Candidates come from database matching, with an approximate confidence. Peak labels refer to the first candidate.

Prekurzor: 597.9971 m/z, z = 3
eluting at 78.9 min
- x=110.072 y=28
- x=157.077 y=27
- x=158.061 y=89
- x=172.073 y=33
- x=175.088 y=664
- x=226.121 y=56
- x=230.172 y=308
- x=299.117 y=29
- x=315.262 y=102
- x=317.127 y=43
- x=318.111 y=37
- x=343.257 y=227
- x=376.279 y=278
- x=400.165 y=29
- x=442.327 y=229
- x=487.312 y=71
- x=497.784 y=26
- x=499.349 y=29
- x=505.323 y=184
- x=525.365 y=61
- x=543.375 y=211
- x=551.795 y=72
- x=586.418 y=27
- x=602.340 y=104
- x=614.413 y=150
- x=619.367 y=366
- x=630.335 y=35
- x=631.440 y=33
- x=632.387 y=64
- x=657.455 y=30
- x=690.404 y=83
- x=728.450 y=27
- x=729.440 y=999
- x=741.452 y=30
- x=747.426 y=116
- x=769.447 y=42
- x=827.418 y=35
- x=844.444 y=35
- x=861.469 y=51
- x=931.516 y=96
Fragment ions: 729.440 (b5), 619.367 (y3), 230.172 (cleaved tag), 376.279 (y1), 442.327 (b2), 343.257 (b1), 543.375 (b3), 505.323 (y2), 614.413 (b4), 747.426 (y5), 602.340 (y3-NH3), 315.262 (a1), 931.516 (b6), 690.404 (y4), 487.312 (y2-H2O), 525.365 (b3-H2O), 861.469 (y6), 317.127 (int(W(+15.99)N)), 318.111 (int(DW(+15.99))), 844.444 (y6-NH3), 172.073 (int(NG)), 586.418 (a4)
Proposed peptides:
1. (+229.16)-IVTADW(+15.99)NGANEK(+229.16)	fairly high, 90%
PTMs: a TMT 6/10/11-plex tag on the N-terminus, oxidation on W6 and a TMT 6/10/11-plex tag on K12
Elemental formula: C73[13C]8H128N18[15N]2O25
Theoretical neutral mass: 1790.9569 Da
Error: +7.0 ppm
Explained intensity: 74%
Cleavages seen: 11 of 11
Species: Desulfitobacterium hafniense
Measured neutral mass: 1790.969 Da
Order taken from the database: none

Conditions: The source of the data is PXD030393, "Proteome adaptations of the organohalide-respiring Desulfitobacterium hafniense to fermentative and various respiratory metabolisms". Derived from Desulfitobacterium hafniense DCB-2. Conditions of this sample: strain: DCB-2; material: cells; extract: OFF-Gel peptide fraction; fraction: 02. The proteins had been digested by trypsin. The fragmentation method was HCD, and the measurements were made on Orbitrap Fusion Lumos.